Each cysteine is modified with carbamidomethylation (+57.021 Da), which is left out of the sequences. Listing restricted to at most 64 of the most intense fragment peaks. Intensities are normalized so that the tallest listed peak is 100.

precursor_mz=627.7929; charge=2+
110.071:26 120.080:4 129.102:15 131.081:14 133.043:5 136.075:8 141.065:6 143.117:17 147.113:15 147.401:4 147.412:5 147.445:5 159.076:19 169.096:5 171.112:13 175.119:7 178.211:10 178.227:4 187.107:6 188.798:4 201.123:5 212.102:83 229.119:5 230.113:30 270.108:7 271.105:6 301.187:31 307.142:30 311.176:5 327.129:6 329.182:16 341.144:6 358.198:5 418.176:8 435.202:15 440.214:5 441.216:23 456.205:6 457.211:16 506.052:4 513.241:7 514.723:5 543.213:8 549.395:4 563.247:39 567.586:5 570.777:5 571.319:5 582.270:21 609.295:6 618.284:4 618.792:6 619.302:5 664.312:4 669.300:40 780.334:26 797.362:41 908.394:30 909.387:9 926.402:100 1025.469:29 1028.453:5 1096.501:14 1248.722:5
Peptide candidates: {"ASAVEQSFQCK": 0.99}
Molecular formula: C52H83N15O19S
Monoisotopic mass: 1253.5710 Da
Bonds covered: 9 of 10
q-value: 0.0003
Measured neutral mass: 1253.571 Da
Peptide ends: one end was not made by the enzyme
Residues whose order the peaks leave open: A1-S2
Ion assignments: [(926.402, "y7"), (212.102, "b3-H2O"), (797.362, "y6"), (669.300, "y5"), (301.187, "a4"), (230.113, "b3"), (908.394, "y7-H2O"), (307.142, "y2"), (1025.469, "y8"), (780.334, "y6-NH3"), (582.270, "y4"), (159.076, "b2"), (143.117, "int. AV-CO"), (329.182, "b4"), (147.113, "y1"), (435.202, "y3"), (129.102, "y1-H2O"), (1096.501, "y9"), (131.081, "a2"), (171.112, "int. AV"), (909.387, "y7-H2O isotope"), (418.176, "y3-NH3"), (513.241, "y8++"), (141.065, "b2-H2O"), (618.792, "precursor-H2O++"), (440.214, "b5-H2O"), (133.043, "C(cam) immonium"), (619.302, "precursor-H2O++ isotope"), (201.123, "int. VE-CO"), (229.119, "int. VE"), (120.080, "F immonium")]

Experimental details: The sample: run type: standard; material: synthetic tryptic peptide pool. Spectra were acquired by HCD fragmentation; the instrument was Orbitrap Fusion ETD. Origin: chemical peptide synthesis.